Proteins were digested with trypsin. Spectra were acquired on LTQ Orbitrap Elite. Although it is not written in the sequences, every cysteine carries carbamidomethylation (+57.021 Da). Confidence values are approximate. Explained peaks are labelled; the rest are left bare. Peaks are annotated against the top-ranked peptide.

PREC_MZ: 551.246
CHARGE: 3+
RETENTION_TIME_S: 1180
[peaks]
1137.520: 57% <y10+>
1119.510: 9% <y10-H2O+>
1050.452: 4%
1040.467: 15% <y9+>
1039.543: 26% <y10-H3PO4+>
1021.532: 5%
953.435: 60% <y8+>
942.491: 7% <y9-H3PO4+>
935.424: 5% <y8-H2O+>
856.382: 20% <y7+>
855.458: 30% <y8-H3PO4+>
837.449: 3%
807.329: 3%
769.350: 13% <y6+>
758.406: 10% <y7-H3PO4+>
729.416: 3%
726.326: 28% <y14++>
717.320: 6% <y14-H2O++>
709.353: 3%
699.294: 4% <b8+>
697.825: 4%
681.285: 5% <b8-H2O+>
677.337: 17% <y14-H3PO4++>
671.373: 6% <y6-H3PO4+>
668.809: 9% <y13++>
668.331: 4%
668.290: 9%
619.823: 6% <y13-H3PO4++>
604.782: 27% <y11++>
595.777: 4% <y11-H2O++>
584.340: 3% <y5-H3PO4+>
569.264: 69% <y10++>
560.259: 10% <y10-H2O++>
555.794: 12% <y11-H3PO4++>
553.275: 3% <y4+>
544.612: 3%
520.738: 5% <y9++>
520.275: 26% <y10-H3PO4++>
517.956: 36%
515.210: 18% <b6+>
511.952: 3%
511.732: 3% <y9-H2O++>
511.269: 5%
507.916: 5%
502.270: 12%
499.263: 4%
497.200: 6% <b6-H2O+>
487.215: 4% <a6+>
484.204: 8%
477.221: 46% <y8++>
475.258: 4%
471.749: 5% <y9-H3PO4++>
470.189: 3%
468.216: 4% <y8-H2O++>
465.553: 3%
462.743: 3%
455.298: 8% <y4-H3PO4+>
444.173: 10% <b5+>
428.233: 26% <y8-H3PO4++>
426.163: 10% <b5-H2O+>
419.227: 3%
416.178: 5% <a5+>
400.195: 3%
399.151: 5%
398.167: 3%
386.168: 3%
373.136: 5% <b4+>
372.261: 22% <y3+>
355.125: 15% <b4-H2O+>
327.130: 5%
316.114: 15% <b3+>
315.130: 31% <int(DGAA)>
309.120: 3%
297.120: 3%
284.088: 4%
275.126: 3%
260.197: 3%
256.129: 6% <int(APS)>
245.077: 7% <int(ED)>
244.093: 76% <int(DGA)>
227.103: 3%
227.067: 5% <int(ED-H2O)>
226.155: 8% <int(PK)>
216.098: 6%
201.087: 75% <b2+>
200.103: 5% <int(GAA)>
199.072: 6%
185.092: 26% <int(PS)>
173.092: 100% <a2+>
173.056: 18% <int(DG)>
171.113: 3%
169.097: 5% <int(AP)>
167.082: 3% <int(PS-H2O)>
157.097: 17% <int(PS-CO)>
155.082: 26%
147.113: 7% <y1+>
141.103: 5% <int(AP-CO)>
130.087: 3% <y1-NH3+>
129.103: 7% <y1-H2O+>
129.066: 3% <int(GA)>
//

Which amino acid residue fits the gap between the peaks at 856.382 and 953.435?
The gap equals 97.053 and corresponds to proline (P), which has a residue mass of 97.053.

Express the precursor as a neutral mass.
Computed: 1650.716 Da. Method: (m/z − 1.00728) × 3.

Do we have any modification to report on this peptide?
Yes: phosphorylation on T13.

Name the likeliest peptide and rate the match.
  AEDGAAPSPSSET[+79.9663]PKK | high

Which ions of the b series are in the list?
b2, b3, b4, b5, b6 and b8.

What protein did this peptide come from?
Myristoylated alanine-rich C-kinase substrate (Marcks, P26645), residues 131 to 146.